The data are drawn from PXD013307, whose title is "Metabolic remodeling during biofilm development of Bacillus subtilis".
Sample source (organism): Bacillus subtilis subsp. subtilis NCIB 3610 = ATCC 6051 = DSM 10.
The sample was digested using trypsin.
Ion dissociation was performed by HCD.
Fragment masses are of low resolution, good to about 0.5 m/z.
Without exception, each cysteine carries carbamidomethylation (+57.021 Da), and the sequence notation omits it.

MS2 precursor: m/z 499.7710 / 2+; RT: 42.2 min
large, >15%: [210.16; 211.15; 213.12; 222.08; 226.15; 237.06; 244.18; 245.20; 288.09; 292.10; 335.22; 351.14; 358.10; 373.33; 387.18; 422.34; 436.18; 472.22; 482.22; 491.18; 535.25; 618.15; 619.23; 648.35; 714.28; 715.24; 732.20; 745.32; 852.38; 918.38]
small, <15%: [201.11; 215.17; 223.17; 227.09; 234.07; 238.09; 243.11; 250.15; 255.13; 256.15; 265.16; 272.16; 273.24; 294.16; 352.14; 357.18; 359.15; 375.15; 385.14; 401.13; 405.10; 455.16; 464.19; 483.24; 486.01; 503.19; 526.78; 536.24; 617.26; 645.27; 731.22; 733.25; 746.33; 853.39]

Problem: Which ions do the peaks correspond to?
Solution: 226.15: a3, 237.06: b3-NH3, 335.22: y3, 351.14: b4, 373.33: y7 2+, 405.10: y4-NH3, 422.34: y4, 464.19: b5, 535.25: y5, 536.24: y5 isotope, 648.35: y6, 745.32: y7, 746.33: y7 isotope, 852.38: b9, 853.39: b9 isotope

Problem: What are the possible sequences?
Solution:
  [-17.0265]-QAAPIISGMK, probability 99%